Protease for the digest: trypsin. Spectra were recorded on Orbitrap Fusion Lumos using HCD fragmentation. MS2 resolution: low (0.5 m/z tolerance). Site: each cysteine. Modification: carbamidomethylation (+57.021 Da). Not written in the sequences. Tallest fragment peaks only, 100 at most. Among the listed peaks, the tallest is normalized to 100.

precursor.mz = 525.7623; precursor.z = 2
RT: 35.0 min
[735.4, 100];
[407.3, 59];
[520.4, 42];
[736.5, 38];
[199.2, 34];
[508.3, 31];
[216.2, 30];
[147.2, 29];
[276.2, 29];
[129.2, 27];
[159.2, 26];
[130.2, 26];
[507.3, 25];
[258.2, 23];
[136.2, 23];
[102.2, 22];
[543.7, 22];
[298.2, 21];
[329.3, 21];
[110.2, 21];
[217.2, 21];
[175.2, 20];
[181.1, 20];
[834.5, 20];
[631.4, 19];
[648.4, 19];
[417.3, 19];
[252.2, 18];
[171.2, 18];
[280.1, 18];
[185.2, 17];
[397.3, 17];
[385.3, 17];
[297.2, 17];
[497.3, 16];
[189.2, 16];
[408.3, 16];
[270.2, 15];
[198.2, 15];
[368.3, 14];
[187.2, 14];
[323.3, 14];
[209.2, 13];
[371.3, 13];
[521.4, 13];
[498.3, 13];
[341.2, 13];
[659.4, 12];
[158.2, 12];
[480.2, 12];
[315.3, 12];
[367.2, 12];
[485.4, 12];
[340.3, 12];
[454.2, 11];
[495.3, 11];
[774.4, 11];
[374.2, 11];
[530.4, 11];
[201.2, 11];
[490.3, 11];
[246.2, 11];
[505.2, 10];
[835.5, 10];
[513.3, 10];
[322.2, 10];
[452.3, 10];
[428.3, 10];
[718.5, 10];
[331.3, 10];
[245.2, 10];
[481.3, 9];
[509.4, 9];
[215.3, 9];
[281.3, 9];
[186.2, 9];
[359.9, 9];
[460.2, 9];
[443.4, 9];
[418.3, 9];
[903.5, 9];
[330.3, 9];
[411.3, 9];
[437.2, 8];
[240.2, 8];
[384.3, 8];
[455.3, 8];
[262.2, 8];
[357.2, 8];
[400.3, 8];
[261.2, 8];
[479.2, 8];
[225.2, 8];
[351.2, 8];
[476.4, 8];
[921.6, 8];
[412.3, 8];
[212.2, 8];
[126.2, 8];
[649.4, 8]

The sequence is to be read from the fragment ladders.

The precursor ion at m/z 525.7623 carries charge 2+, so its neutral mass is 1049.510 Da.

In the y series, reading runs from the C-terminus and begins at water plus a proton (19.018):
y1 147.2: +128.2 = K/Q
y2 276.2: +129.0 = E
y3 407.3: +131.1 = M
y4 520.4: +113.1 = L/I
y5 648.4: +128.0 = K/Q
y6 735.4: +87.0 = S
y7 834.5: +99.1 = V
y8 921.6: +87.1 = S
Last y ion to MH+: 128.9 = E

The match is ESVSQIMEK (calculated mass 1049.506 Da). Telling L from I or K from Q takes more than these masses.

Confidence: very high, 99%
Identified fragments: 147.2 is y1+ | 276.2 is y2+ | 407.3 is y3+ | 520.4 is y4+ | 648.4 is y5+ | 735.4 is y6+ | 834.5 is y7+ | 921.6 is y8+ | 217.2 is b2+ | 258.2 is y2-H2O+ | 631.4 is y5-NH3+ | 718.5 is y6-NH3+ | 903.5 is y8-H2O+ | 199.2 is b2-H2O+ | 298.2 is b3-H2O+ | 385.3 is b4-H2O+ | 513.3 is b5-H2O+ | 102.2 is a1+ | 189.2 is a2+ | 408.3 is y3+ 13C | 521.4 is y4+ 13C | 649.4 is y5+ 13C | 736.5 is y6+ 13C | 835.5 is y7+ 13C